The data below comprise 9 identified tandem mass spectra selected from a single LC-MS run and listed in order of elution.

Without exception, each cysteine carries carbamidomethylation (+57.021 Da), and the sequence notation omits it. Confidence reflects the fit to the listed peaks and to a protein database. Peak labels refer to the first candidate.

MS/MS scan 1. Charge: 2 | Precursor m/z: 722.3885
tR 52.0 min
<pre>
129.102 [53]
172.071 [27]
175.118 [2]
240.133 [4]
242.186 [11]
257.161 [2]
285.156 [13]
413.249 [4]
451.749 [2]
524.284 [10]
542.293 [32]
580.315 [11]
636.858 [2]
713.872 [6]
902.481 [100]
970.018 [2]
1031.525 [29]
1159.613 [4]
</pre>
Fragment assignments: 172.071 (b2); 175.118 (y1); 242.186 (internal LK); 257.161 (a3); 285.156 (b3); 413.249 (b4); 451.749 (y8 2+); 524.284 (b5-H2O); 542.293 (b5); 580.315 (y10 2+); 636.858 (y11 2+); 713.872 (precursor-NH3 2+); 902.481 (y8); 1031.525 (y9); 1159.613 (y10)
Candidate: GNLKEPGKNSPFR, fairly confident
Precursor error: -0.4 ppm; Share of listed intensity explained: 81%; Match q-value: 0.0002; Order taken from the database: G1-N2, P6-F12

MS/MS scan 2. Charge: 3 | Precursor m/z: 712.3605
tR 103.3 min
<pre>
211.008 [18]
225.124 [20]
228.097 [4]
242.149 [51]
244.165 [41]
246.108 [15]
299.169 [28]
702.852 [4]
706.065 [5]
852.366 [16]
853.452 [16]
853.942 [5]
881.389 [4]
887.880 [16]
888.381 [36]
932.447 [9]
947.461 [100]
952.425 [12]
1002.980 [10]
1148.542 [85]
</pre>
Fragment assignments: 225.124 (b2-NH3); 242.149 (b2); 244.165 (y2); 299.169 (b3); 702.852 (y14 2+); 881.389 (y8); 947.461 (y19 2+); 952.425 (y9); 1002.980 (y20-NH3 2+); 1148.542 (y11)
Candidate: LQGMSTLGAKPVASGCTMTPK, fairly confident
Precursor error: +0.6 ppm; Share of listed intensity explained: 71%; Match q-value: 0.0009; Order taken from the database: L1-Q2, M4-L7, G8-K10, P11-V12, S14-T19, P20-K21

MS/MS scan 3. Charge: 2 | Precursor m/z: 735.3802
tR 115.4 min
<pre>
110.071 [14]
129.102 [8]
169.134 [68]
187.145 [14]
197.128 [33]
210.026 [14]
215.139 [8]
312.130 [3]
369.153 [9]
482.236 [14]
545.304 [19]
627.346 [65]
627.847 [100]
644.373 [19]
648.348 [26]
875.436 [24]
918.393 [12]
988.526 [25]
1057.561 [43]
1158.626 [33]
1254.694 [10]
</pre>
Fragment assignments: 110.071 (imm(H)); 312.130 (b3); 369.153 (b4); 482.236 (b5); 648.348 (y12 2+); 875.436 (y8); 988.526 (y9); 1158.626 (y11)
Candidate: SSHGLLTTIACGPR, fairly confident
Precursor error: +0.1 ppm; Share of listed intensity explained: 27%; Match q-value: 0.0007; Order taken from the database: T7-R14

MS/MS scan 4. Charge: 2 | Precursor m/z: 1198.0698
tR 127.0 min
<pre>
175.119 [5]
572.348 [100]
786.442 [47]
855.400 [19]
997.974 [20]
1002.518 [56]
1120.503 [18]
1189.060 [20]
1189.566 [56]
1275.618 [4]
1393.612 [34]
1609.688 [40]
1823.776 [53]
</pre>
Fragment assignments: 175.119 (y1); 572.348 (y5); 786.442 (y7); 855.400 (y15 2+); 997.974 (y18 2+); 1002.518 (y9); 1120.503 (b10); 1189.060 (precursor-H2O 2+); 1189.566 (precursor-NH3 2+); 1275.618 (y12); 1393.612 (b13); 1609.688 (b15); 1823.776 (b17)
Candidate: ALSEGVEYRDASDTDVDVALNR, fairly confident
Precursor error: -2.0 ppm; Share of listed intensity explained: 100%; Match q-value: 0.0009; Order taken from the database: A1-E4, G5-E7, Y8-D10, A11-D13, T14-D15, V16-D17, V18-N21

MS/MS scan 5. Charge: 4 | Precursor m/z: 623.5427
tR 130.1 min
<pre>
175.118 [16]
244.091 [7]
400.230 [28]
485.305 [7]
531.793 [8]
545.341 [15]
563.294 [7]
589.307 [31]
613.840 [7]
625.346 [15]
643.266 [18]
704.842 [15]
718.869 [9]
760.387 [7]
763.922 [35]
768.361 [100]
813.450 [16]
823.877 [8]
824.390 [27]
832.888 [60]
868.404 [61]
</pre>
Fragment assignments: 175.118 (y1); 244.091 (internal NE); 400.230 (y3); 531.793 (y8 2+); 563.294 (y4); 589.307 (y9 2+); 643.266 (b6); 768.361 (y13 2+); 823.877 (y14-H2O 2+); 832.888 (y14 2+); 868.404 (y15 2+)
Candidate: EANEAQIAEGADDDRFPVYPQR, fairly confident
Precursor error: +0.2 ppm; Share of listed intensity explained: 69%; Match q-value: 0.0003; Order taken from the database: E1-Q6, G10-D13, R15-V18, P20-Q21

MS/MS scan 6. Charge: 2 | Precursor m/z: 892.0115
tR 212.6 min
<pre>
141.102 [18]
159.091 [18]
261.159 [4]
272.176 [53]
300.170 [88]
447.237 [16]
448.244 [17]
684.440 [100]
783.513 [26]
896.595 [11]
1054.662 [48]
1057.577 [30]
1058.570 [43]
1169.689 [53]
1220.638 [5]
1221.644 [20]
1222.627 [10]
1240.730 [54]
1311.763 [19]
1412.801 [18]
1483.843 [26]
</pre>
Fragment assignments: 159.091 (imm(W)); 272.176 (a2); 300.170 (b2); 684.440 (y6); 783.513 (y7); 896.595 (y8); 1054.662 (y10); 1169.689 (y11); 1240.730 (y12); 1311.763 (y13); 1412.801 (y14); 1483.843 (y15)
Candidate: LWATAADGTLVPISLVR, confident
Precursor error: +2.5 ppm; Share of listed intensity explained: 76%; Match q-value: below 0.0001; Order taken from the database: L1-W2, G8-T9, P12-R17

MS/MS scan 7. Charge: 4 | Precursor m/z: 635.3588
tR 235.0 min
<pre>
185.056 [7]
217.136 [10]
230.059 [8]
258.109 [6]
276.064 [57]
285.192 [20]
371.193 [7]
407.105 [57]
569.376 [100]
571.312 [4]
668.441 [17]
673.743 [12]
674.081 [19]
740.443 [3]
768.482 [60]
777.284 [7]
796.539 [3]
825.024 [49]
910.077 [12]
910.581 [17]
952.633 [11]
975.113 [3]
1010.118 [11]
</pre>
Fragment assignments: 258.109 (internal AEG); 276.064 (b2); 285.192 (y5 2+); 371.193 (internal IAEG); 407.105 (b3); 569.376 (y5); 668.441 (y6); 673.743 (y20 3+); 674.081 (y20 3+ isotope); 768.482 (y15 2+); 777.284 (b7); 796.539 (y7); 825.024 (y16 2+); 910.077 (y18 2+); 910.581 (y18 2+ isotope); 952.633 (y9); 1010.118 (y20 2+)
Candidate: CDMIAEGIIGAVKEVGVKVPVVVR, fairly confident
Precursor error: -0.5 ppm; Share of listed intensity explained: 93%; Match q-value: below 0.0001; Order taken from the database: C1-D2, A5-E6, G10-V15, G16-V17, P20-R24

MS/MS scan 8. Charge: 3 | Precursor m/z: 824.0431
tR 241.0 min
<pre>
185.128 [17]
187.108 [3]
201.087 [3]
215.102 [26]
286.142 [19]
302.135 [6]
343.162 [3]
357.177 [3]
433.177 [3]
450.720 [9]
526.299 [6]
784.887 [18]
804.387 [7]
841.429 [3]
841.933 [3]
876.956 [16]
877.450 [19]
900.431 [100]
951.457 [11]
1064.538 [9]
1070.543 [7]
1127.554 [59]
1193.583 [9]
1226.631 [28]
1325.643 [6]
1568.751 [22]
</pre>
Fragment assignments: 187.108 (a2); 215.102 (b2); 286.142 (b3); 357.177 (b4); 526.299 (y4); 804.387 (y6); 951.457 (y7); 1064.538 (y8); 1193.583 (y9)
Candidate: VDAAELATMDEMELFYDHLEK, fairly confident
Precursor error: -0.2 ppm; Share of listed intensity explained: 23%; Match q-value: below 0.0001; Order taken from the database: V1-D2, E5-M12, Y16-D17, H18-K21
Apparently also in the isolation window: ALMTEAVAIGADVVGGIPHFENTR, charge 3, m/z 823.43; its peaks: 185.128 (b2); 900.431 (y7); 1070.543 (y9); 1127.554 (y10); 1226.631 (y11)

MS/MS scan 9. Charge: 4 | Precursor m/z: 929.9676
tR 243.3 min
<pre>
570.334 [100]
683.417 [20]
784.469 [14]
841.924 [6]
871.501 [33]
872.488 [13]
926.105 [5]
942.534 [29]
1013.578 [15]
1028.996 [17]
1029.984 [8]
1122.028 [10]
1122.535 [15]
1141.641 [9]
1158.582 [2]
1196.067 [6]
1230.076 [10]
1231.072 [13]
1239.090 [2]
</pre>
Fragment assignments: 570.334 (y6); 683.417 (y7); 784.469 (y8); 841.924 (b15 2+); 871.501 (y9); 942.534 (y10); 1013.578 (y11); 1028.996 (b18 2+); 1122.028 (b19 2+); 1122.535 (b19 2+ isotope); 1141.641 (y12); 1230.076 (b21-H2O 2+); 1239.090 (b21 2+)
Candidate: ALEAFAEHFKDNPLVMDQWFSVQAASTLPGGLAR, fairly confident
Precursor error: -1.2 ppm; Share of listed intensity explained: 86%; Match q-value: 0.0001; Order taken from the database: A1-V15, M16-Q18, F20-S21, P29-R34

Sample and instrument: Material from Pseudomonas putida KT2440 was analysed. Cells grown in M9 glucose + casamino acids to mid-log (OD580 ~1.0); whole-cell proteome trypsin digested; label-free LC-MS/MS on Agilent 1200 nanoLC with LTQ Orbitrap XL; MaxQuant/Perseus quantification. Conditions of this sample: strain: PaW85 (KT2440 isogenic); material: whole cells; genotype: truA deletion; medium: M9 glucose + casamino acids; time: mid-log phase. The peptides result from digestion with trypsin. Instrument | LTQ Orbitrap XL.